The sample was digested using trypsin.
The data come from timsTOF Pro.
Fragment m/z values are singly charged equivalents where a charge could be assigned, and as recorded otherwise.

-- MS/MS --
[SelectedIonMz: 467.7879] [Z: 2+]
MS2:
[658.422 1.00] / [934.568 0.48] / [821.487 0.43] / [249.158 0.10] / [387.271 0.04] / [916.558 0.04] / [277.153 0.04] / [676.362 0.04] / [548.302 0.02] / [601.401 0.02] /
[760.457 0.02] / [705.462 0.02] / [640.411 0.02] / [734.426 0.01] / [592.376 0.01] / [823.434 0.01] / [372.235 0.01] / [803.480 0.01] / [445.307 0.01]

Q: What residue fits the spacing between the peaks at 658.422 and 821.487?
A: The gap is 163.065, which matches tyrosine (Y), residue mass 163.063.

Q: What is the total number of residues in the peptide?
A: 7 amino acid residues.

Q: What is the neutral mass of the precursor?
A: First m/z − 1.00728, then × 2: 933.561 Da.

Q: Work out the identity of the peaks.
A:
387.271 y_3
601.401 y_4
658.422 y_5
821.487 y_6
277.153 b_2
548.302 b_4
760.457 b_6
249.158 a_2
934.568 parent

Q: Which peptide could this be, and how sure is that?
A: LYGK[+86.0368]VLR [0.90]